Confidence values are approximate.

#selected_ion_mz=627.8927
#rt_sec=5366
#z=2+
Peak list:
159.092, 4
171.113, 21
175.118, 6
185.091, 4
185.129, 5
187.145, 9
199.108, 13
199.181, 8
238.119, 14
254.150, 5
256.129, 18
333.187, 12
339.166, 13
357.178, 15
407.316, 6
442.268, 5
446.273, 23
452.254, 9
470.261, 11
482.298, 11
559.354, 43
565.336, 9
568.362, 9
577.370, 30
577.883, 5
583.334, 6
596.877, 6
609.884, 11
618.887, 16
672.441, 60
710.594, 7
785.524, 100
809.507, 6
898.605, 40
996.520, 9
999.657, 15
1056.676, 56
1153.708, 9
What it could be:
#1 TPGTILIILTGR (prob. 99%)
Calculated mass: 1253.7707 Da | Backbone bonds with an ion: 10 of 11 | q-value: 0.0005 | Specificity: one end was not made by the enzyme
Ion assignments: 171.113 -> a2 | 175.118 -> y1 | 199.108 -> b2 | 238.119 -> b3-H2O | 256.129 -> b3 | 333.187 -> y3 | 339.166 -> b4-H2O | 357.178 -> b4 | 442.268 -> a5 | 446.273 -> y4 | 452.254 -> b5-H2O | 470.261 -> b5 | 482.298 -> internal-PGTIL | 559.354 -> y5 | 565.336 -> b6-H2O | 568.362 -> y11-H2O²⁺ | 577.370 -> y11²⁺ | 583.334 -> b6 | 618.887 -> prec-H2O²⁺ | 672.441 -> y6 | 785.524 -> y7 | 809.507 -> b8 | 898.605 -> y8 | 999.657 -> y9 | 1056.676 -> y10

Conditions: Biological source: Homo sapiens. Conditions of this sample: strain: HEK293T; material: cells (anti-FLAG pull-down from lysate); treatment: bait PAIP1-FLAG canonical (full-length). The proteins had been digested by trypsin. Instrument: Q Exactive HF, HCD.